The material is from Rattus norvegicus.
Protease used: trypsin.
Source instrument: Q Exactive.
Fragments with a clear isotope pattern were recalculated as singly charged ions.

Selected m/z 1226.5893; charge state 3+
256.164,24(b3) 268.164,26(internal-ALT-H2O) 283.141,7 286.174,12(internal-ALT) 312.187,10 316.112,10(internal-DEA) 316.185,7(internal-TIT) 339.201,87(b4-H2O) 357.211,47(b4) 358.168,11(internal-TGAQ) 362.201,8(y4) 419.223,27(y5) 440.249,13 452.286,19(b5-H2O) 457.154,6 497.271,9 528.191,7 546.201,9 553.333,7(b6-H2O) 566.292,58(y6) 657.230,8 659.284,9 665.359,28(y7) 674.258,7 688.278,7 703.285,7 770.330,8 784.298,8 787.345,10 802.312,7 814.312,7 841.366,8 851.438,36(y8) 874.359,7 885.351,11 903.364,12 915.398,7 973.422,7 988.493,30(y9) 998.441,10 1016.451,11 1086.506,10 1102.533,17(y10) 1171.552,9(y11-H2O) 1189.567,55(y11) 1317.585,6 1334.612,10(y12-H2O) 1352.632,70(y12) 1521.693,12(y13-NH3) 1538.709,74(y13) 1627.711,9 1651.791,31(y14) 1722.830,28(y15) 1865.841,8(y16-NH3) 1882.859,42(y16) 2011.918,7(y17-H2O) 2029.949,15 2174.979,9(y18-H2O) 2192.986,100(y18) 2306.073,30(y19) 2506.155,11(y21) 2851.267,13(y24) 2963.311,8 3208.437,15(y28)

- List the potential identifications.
  * AALTITGAQTEDEAIYFC[Carbamidomethyl]ALWYSNHWVFGGGTK, confident

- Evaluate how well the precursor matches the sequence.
  The theoretical m/z is 1226.5838, which gives an error of +4.5 ppm.

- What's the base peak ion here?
  m/z: 2192.986 | Ion: y18 | Description: the last 18 residues (YFCALWYSNHWVFGGGTK), charge 1+

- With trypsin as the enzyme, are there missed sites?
  No site was missed.